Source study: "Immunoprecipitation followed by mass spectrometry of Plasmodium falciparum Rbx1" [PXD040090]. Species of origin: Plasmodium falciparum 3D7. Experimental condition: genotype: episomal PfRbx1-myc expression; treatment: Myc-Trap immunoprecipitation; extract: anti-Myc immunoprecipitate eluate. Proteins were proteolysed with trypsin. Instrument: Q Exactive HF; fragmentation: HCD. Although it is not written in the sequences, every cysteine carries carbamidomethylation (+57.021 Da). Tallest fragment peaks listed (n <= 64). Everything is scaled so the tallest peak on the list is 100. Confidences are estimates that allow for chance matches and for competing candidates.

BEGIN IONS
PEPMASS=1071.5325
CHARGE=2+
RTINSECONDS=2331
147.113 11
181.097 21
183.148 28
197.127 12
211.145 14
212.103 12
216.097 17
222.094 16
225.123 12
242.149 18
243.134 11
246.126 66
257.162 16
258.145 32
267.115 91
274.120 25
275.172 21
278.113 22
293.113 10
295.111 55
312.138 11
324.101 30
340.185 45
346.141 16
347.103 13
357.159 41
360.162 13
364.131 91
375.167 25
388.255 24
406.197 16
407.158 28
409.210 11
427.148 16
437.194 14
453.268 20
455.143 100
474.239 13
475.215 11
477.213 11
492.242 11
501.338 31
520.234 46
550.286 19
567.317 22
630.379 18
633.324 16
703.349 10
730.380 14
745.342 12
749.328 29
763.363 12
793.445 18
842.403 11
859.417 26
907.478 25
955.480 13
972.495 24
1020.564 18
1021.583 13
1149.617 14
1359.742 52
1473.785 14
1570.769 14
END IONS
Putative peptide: MYCITNPIELNYELIQK (99%)
Modifications: only the fixed ones; Formula: C96H152N22O29S2; Explained intensity: 48%; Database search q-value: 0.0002; Taxon: Plasmodium falciparum; Measured neutral mass: 2141.050 Da
Peak assignments:
mz,ion
455.143,b3
267.115,a2
295.111,b2
1359.742,y11
340.185,internal PIE
357.159,internal CIT-H2O
258.145,y2-NH3
501.338,y4
407.158,internal NYE
907.478,y7
375.167,internal CIT
388.255,y3
275.172,y2
453.268,internal PIEL
1020.564,y8
630.379,y5
793.445,y6
406.197,internal YEL
257.162,y2-H2O
427.148,a3
1149.617,y9
730.380,internal PIELNY
1473.785,y12
147.113,y1